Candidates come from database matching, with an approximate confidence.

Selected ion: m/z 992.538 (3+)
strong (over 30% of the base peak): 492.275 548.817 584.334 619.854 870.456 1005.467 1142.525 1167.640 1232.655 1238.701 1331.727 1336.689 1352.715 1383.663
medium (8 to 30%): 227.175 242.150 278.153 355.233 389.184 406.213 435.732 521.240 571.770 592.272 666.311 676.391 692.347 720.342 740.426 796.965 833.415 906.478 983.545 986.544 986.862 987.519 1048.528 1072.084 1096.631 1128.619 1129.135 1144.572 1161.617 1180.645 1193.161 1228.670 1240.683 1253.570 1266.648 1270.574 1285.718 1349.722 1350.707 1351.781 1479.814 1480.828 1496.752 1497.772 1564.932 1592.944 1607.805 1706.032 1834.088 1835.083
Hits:
1. RPAFAQAQLLAALQIIQHGDIQADQMK, probability 0.98
Elemental formula: C131H215N39O38S
Monoisotopic mass: 2974.5811 Da
Backbone bonds with an ion: 17 of 26
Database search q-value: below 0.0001
Stretches of unproven order: R1-Q8, G19-D20, M26-K27
Explained peaks: [(227.18, "internal LL"), (242.15, "internal QL"), (278.15, "y2"), (355.23, "internal QLL"), (389.18, "y3-NH3"), (406.21, "y3"), (435.73, "b8(2+)"), (492.28, "b9(2+)"), (521.24, "y4"), (548.82, "b10(2+)"), (571.77, "y10(2+)"), (584.33, "b11(2+)"), (592.27, "y5"), (619.85, "b12(2+)"), (676.39, "b13(2+)"), (692.35, "y12(2+)"), (720.34, "y6"), (740.43, "b14(2+)"), (796.97, "b15(2+)"), (833.42, "y7"), (870.46, "b8"), (983.55, "b9"), (986.54, "precursor-H2O(3+)"), (986.86, "precursor-NH3(3+)"), (1005.47, "y9"), (1072.08, "b20(2+)"), (1096.63, "b10"), (1128.62, "b21(2+)"), (1142.53, "y10"), (1238.70, "b12"), (1253.57, "y11-NH3"), (1270.57, "y11"), (1285.72, "b24(2+)"), (1349.72, "b25(2+)"), (1351.78, "b13"), (1352.72, "y25-H2O(2+)"), (1383.66, "y12"), (1479.81, "b14"), (1480.83, "b14 isotope"), (1496.75, "y13"), (1564.93, "a15"), (1592.94, "b15"), (1607.81, "y14-NH3"), (1706.03, "b16"), (1834.09, "b17"), (1835.08, "b17 isotope")]

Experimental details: Protease used: trypsin. Measured on Q Exactive.